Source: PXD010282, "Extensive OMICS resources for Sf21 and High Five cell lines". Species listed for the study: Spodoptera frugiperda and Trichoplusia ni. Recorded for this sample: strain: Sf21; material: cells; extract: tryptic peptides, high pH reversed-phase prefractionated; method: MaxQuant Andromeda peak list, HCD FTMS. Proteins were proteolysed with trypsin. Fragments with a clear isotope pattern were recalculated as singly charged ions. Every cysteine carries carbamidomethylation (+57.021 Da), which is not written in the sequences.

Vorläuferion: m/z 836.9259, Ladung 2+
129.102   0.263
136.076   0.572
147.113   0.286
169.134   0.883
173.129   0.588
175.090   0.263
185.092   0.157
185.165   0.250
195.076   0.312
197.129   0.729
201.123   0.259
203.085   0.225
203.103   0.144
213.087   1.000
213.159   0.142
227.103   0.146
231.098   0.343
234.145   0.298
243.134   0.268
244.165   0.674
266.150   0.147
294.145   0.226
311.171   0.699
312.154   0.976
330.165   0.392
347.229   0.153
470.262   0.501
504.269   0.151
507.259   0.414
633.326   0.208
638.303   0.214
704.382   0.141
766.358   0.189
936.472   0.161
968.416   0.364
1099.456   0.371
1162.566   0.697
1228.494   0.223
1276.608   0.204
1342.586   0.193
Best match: TVPVNPETMTVDIEK
Posterior probability: 99%
Modified residues: none | Molecular formula: C72H121N17O26S | Monoisotopic mass: 1671.8389 Da | Cleavages seen: 7 of 14
Assignments: 129.10 = y1-H2O; 147.11 = y1; 173.13 = a2; 201.12 = b2; 504.27 = y4; 704.38 = y6; 936.47 = y8; 1162.57 = y10; 1276.61 = y11